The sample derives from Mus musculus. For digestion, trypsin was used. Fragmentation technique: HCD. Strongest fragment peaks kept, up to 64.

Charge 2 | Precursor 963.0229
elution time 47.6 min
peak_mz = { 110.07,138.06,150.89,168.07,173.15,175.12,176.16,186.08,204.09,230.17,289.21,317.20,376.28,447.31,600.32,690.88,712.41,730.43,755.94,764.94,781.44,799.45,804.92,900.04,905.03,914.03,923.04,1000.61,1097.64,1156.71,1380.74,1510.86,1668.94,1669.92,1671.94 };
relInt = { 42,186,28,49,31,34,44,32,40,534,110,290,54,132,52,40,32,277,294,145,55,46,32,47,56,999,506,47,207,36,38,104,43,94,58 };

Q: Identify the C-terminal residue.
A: K = lysine.

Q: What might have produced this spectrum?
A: [TMT6plex]-SPGEAK[TMT6plex]S[Phospho]PGEAK[TMT6plex] (0.99)

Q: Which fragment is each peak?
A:
914.03,precursor-H3PO4 2+
230.17,tag ion
755.94,y11-H3PO4 2+
317.20,b1
730.43,y5
1097.64,b7-H3PO4
447.31,y2
289.21,a1
1510.86,y11-H3PO4
376.28,y1
600.32,b4
799.45,y6-H3PO4
690.88,b10-H3PO4 2+
1156.71,y7-H3PO4
804.92,y11 2+